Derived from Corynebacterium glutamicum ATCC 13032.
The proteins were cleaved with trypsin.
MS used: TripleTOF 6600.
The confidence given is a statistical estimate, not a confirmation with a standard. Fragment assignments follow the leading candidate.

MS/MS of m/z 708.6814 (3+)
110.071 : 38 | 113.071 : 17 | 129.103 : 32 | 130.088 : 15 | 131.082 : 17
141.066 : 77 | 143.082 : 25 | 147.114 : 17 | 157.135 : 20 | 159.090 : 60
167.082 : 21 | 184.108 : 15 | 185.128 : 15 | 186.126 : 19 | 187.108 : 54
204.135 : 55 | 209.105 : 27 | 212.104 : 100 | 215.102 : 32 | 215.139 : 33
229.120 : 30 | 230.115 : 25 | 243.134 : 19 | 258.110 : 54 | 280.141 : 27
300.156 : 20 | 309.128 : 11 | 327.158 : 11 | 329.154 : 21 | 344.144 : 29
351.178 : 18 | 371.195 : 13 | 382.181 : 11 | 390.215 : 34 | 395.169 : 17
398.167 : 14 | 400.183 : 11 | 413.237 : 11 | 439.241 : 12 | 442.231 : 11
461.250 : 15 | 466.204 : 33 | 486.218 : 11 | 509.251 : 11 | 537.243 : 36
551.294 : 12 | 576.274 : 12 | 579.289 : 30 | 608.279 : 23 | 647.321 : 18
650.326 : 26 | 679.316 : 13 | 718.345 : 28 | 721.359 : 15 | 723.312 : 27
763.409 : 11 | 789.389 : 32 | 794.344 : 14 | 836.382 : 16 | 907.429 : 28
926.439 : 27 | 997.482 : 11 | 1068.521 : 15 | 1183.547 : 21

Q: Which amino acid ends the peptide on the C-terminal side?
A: It is lysine (K).

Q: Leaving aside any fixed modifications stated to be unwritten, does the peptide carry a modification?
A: No reportable modification.

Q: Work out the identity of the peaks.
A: [(147.114, "y1"), (204.135, "y2"), (390.215, "y3"), (461.250, "y4"), (576.274, "y5"), (647.321, "y6"), (718.345, "y7"), (789.389, "y8"), (926.439, "y9"), (997.482, "y10"), (1068.521, "y11"), (1183.547, "y12"), (230.115, "b3"), (129.103, "y1-18"), (130.088, "y1-17"), (187.108, "y2-17"), (141.066, "b2-18"), (212.104, "b3-18"), (398.167, "b5-18"), (131.082, "a2"), (143.082, "int(AA)"), (157.135, "int(LA-28)"), (185.128, "int(LA)"), (209.105, "int(AH)"), (215.102, "int(DV)"), (215.139, "int(EL-28)"), (229.120, "int(VE)"), (243.134, "int(EL)"), (258.110, "int(AAD)"), (280.141, "int(AAH)"), (300.156, "int(ALD)"), (344.144, "int(DVE)"), (351.178, "int(AAHA)"), (395.169, "int(DAAH)"), (413.237, "int(VELA)"), (110.071, "H immonium"), (159.090, "W immonium")]

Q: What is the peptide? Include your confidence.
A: GTAADVELALDAAHAAADAWGK
Reliability: 99%
Alternative assignments: none close